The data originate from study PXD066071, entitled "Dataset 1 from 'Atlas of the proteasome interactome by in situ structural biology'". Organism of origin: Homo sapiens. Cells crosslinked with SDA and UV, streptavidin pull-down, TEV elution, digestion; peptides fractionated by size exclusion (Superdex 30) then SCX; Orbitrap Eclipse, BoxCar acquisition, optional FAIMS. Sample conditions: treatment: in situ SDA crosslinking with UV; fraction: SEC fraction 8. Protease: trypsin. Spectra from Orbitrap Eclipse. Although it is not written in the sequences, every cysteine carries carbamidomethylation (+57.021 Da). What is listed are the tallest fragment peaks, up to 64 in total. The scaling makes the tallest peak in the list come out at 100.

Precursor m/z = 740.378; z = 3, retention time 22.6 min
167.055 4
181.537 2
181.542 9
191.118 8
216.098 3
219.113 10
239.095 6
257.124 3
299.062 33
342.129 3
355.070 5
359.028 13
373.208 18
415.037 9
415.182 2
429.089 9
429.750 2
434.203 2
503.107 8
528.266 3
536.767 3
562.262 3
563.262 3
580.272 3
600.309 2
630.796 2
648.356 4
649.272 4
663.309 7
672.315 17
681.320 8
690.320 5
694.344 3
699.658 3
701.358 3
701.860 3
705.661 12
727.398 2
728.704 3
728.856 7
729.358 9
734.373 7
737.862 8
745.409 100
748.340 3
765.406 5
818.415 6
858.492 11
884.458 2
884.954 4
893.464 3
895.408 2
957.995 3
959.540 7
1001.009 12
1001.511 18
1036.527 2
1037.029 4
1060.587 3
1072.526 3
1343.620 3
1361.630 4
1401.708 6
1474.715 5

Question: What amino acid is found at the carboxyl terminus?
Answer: Lysine, K.

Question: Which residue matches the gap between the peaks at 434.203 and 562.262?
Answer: The peaks are 128.059 apart, matching glutamine (Q) with residue mass 128.059.

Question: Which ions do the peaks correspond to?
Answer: y7 745.409 | y18++ 13C 1001.511 | y7++ 373.208 | b6-H2O 672.315 | y18++ 1001.009 | y8 858.492 | b2 219.113 | b13-H2O++ 13C 729.358 | b12++ 681.320 | a2 191.118 | b13++ 737.862 | b13-H2O++ 728.856 | y9 959.540 | prec-H2O+++ 734.373 | y13 1401.708 | b7 818.415 | b6 690.320 | b13 1474.715 | y14++ 765.406 | y19++ 13C 1037.029 | y16-NH3++ 884.954 | b12 1361.630 | y6 648.356 | y16++ 893.464 | y13++ 13C 701.860 | y13++ 701.358 | b10++ 580.272 | b12-H2O 1343.620 | int. SQ 216.098 | int. QQ 257.124 | int. PED 342.129 | y10 1060.587 | b5 562.262 | int. PSTEL 528.266 | y19++ 1036.527 | y8++ 429.750 | b4 434.203 | b11++ 630.796 | int. PSTE 415.182 | y16-H2O++ 884.458 | y7-H2O 727.398

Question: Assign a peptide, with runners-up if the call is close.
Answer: FASQQQKPEDTTIPSTELAK 99%

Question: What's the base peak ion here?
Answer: The signal at m/z 745.409 corresponds to y7, namely the last 7 residues (PSTELAK), charge 1+.